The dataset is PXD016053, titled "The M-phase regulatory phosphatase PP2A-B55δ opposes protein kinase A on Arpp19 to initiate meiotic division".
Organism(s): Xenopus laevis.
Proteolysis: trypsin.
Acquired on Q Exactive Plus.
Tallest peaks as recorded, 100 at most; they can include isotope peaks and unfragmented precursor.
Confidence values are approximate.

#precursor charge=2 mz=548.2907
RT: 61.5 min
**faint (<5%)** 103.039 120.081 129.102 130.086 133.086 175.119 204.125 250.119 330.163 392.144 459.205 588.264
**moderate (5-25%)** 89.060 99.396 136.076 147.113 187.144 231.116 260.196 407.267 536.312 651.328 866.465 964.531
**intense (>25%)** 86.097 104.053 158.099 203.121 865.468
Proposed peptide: MVTLDEFLK
Estimated confidence: confident
Mods: none
Mass error: -1.2 ppm
Bonds covered: 7 of 8
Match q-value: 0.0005
Precursor neutral mass: 1094.567 Da
Stretches of unproven order: T3-L4
Fragment ions: 86.097 (imm. L/I), 104.053 (imm. M), 120.081 (imm. F), 129.102 (y1-H2O+), 130.086 (y1-NH3+), 147.113 (y1+), 203.121 (a2+), 204.125 (a2+ 13C), 231.116 (b2+), 260.196 (y2+), 330.163 (int(TLD)), 392.144 (int(DEF)), 407.267 (y3+), 459.205 (int(TLDE)), 536.312 (y4+), 651.328 (y5+), 865.468 (y7+), 866.465 (y7+ 13C), 964.531 (y8+)